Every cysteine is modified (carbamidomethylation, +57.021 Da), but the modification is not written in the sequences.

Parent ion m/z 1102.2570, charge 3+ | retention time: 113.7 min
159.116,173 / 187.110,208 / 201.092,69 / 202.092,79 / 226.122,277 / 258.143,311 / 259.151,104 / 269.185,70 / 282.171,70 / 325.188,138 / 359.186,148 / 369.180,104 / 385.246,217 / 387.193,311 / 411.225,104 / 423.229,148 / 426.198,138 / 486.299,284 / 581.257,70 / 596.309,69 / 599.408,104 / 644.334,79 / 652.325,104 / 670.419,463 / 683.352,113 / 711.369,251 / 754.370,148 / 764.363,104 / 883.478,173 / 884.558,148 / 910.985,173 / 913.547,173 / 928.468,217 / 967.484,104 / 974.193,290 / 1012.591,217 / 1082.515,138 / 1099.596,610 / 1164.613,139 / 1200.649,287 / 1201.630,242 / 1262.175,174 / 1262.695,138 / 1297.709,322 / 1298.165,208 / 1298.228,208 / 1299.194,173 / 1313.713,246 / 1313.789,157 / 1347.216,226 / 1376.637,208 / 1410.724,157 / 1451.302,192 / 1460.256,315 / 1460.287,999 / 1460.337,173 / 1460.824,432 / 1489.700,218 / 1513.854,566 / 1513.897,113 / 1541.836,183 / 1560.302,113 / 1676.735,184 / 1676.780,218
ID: SVAEPQVAAENSATIHSVTVLTSENVALTPIR
ID confidence: very likely
PTMs: none
Monoisotopic mass: 3303.7310 Da
Mass error: +5.5 ppm
Intensity explained: 36%
Protein's organism: Fasciola hepatica
Precursor neutral mass: 3303.749 Da
Explained peaks: y4 = 486.299 | y6 = 670.419 | y7++ = 385.246 | y9 = 1012.591 | y10 = 1099.596 | y11 = 1200.649 | y14 = 1513.854 | y24++ = 1262.175 | y25++ = 1297.709 | y26++ = 1347.216 | b2 = 187.110 | b3 = 258.143 | b4 = 387.193 | b7 = 711.369 | b4-H2O = 369.180 | internal PQV = 325.188 | internal AEPQ = 426.198

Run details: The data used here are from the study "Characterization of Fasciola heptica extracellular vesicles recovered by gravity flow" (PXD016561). Sample source (organism): Fasciola hepatica. Sample conditions: material: extracellular vesicles from excretory-secretory products; time: adult stage, 5 h culture; extract: gravity flow dialysis isolation. The peptides come from proteins digested with trypsin.